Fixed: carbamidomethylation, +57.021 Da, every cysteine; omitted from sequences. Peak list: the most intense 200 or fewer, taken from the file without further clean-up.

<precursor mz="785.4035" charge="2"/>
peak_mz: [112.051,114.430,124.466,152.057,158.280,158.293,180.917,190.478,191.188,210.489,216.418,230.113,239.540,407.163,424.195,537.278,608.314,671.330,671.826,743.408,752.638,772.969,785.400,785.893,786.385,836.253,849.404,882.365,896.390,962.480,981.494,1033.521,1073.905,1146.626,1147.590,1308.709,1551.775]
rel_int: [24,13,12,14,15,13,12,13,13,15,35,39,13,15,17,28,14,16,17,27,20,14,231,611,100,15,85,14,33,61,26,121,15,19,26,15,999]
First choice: QASHLALSASETAQR - 90%
Formula: C64H108N22O24
Monoisotopic mass: 1568.7907 Da
Explained intensity: 21%
Backbone bonds with an ion: 4 of 14
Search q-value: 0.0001
Source protein: Methyl-accepting chemotaxis protein I (tsr, P02942)
Peak assignments: parent²⁺ at 785.400 | y10 at 1033.521 | y8 at 849.404 | y9 at 962.480 | b5 at 537.278 | y11 at 1146.626 | b4 at 424.195 | b4-NH3 at 407.163 | b6 at 608.314

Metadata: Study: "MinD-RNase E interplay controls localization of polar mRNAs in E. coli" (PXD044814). Sample species: Escherichia coli. The study asks which proteins localize E. coli mRNAs to the cell poles. Polar transcripts tagged with MS2 binding sites, or an untagged binding-site control, were expressed in a minicell-producing strain. Proteins bound to MS2-GFP were pulled down from purified minicells with anti-GFP and identified by LC-MS/MS. Experimental condition: strain: chi1488 (minicell-producing); material: minicells (cell poles); extract: anti-GFP pull-down of MS2-GFP-bound RNA, on-bead tryptic digest. Protease for the digest: trypsin. Acquisition was done on Q Exactive Plus. Where isotope peaks gave a fragment's charge, it was converted to its singly charged m/z.